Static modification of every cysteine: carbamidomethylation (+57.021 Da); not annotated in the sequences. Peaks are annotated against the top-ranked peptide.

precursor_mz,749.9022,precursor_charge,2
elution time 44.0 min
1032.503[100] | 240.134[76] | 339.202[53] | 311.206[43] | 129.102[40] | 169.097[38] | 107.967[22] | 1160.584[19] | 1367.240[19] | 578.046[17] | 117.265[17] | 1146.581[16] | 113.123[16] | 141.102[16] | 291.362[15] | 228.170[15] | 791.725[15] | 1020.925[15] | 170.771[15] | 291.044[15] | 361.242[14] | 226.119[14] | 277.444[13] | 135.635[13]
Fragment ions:
129.102  y(1)-H2O
141.102  a(2)
169.097  b(2)
228.170  internal VK
240.134  b(3)
311.206  a(4)
339.202  b(4)
361.242  y(3)
1032.503  y(9)
1160.584  y(10)
Suggested sequence: APAVKPTCPTDTLK [probable]
PTMs: only the fixed ones | Share of listed intensity explained: 65% | Backbone bonds with an ion: 5 of 13 | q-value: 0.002 | Protein: At2g45180 (At2g45180, Q42044) | Protein's organism: Arabidopsis thaliana | Neutral mass: 1497.790 Da | Order taken from the database: A1-P2, P6-D11, T12-K14

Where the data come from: The study covers Physcomitrium patens and Arabidopsis thaliana. Digestion enzyme: trypsin. The data come from Q Exactive.